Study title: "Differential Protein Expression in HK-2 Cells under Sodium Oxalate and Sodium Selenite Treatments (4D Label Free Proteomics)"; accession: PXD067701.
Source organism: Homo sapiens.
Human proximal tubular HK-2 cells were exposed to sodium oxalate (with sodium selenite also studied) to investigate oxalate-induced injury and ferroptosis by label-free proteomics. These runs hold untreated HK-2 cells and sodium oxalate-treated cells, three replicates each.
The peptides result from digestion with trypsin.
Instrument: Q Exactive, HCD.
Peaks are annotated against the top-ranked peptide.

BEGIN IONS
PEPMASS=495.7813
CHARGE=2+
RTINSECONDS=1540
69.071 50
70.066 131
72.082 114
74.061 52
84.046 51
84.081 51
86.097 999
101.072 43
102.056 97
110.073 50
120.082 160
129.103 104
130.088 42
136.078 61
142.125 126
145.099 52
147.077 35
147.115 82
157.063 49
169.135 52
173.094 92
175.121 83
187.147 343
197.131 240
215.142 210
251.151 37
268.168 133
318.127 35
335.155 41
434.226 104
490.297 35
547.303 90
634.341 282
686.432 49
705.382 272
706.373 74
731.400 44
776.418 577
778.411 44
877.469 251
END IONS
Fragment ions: 175.121 [y1], 335.155 [y2], 434.226 [y3], 634.341 [y5], 705.382 [y6], 776.418 [y7], 877.469 [y8], 215.142 [b2], 318.127 [y2-NH3], 197.131 [b2-H2O], 268.168 [b3-H2O], 187.147 [a2], 145.099 [internal TA-CO], 173.094 [internal TA], 72.082 [Imm-V], 74.061 [Imm-T], 86.097 [Imm-L/I]
Proposed peptide: ITAASLVC[+57.0215]R
Estimated probability: 99%
Monoisotopic mass: 989.5328 Da
Matched intensity: 71%
Bond coverage: 7 of 8
Organism: Homo sapiens
Peptide ends: one end was not made by the enzyme
Order not fixed by the main ion series: S5-L6